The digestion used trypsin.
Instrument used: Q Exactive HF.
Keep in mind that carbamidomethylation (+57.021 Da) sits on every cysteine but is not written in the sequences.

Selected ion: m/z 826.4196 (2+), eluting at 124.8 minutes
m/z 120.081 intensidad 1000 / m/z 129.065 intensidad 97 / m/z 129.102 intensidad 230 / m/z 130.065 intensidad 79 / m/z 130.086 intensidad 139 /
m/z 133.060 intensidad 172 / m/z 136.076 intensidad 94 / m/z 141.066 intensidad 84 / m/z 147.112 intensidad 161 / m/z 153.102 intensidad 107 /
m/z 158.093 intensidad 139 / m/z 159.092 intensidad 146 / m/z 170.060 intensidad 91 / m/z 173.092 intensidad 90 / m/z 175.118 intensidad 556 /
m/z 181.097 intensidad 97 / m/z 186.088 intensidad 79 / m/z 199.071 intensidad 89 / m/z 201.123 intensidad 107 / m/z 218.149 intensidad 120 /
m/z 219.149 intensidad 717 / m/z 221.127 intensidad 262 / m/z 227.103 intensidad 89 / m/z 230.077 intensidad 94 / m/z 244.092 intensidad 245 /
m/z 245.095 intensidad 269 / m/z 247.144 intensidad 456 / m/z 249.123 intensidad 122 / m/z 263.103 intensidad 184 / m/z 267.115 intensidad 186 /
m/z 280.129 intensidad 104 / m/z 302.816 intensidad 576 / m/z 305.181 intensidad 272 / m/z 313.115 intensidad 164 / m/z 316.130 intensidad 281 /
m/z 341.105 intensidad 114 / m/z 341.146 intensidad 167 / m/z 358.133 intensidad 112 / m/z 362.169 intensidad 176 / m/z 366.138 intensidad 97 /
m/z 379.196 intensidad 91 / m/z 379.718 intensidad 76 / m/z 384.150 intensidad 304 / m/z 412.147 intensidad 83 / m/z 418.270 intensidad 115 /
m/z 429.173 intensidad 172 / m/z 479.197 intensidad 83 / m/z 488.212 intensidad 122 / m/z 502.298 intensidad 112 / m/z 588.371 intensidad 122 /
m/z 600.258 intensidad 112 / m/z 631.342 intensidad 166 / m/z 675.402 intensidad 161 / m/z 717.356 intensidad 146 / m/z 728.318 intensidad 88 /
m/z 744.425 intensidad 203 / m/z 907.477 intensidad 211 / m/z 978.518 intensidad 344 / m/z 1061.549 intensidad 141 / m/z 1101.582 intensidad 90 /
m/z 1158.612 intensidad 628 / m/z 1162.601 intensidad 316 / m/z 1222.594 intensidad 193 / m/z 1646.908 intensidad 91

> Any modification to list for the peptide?
No modification to report.

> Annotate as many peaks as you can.
- y1, 147.112
- y2, 218.149
- y3, 305.181
- y4, 418.270
- y6, 588.371
- y7, 675.402
- y11, 1162.601
- b2, 247.144
- b3, 362.169
- y1-H2O, 129.102
- y1-NH3, 130.086
- y2-NH3, 201.123
- a2, 219.149
- int. DQP, 341.146
- int. FDQP, 488.212
- imm. F, 120.081

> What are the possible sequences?
VFDQPENFSGLISAK
Est. probability: 99%

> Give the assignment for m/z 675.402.
It is y7 at m/z 675.402: the last 7 residues (SGLISAK), charge 1+.

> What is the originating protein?
Outer membrane assembly protein (asmA, B4ESZ0, Proteus mirabilis), residues 442 to 456.

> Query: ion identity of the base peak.
The peak at m/z 120.081 belongs to imm. F, i.e. the immonium ion of phenylalanine.

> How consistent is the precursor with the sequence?
The m/z should be 826.4199 in theory, so the error is -0.4 ppm.